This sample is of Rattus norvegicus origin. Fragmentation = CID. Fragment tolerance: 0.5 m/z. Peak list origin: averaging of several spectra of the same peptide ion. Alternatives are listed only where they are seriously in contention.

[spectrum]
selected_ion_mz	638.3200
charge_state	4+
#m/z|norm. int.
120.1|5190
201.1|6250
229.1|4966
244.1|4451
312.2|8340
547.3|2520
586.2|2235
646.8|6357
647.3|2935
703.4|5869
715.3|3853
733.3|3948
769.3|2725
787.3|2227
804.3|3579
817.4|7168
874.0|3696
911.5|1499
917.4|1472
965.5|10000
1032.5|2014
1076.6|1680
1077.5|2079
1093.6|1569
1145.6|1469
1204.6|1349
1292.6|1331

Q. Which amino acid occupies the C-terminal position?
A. The residue is arginine (R).

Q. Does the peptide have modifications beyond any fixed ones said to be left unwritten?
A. No, there is none to report.

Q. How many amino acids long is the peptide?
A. 22 residues long.

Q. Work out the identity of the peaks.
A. 120.1 immonium F, 201.1 a2, 229.1 b2, 312.2 y2, 547.3 y9(2+), 586.2 b5, 646.8 y11(2+), 703.4 y12(2+), 715.3 b6-18, 733.3 b6, 769.3 y6, 787.3 b7-17, 804.3 b7, 817.4 y14(2+), 874.0 y15(2+), 917.4 b8, 965.5 y8, 1032.5 b9, 1076.6 y9-17, 1093.6 y9, 1145.6 b10, 1204.6 y10-17, 1292.6 y11

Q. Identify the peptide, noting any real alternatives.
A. EVNENFAIDLIAQQPVNEVDHR, probability 99%

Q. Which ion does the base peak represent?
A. For m/z 965.5, the assignment is y8: the last 8 residues (PVNEVDHR), charge 1+.

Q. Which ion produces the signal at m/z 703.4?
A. m/z 703.4: y12(2+), the last 12 residues (IAQQPVNEVDHR), charge 2+.

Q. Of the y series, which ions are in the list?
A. y2, y6, y8, y9, y11, y12, y14 and y15.

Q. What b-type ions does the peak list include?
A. b2, b5, b6, b7, b8, b9 and b10.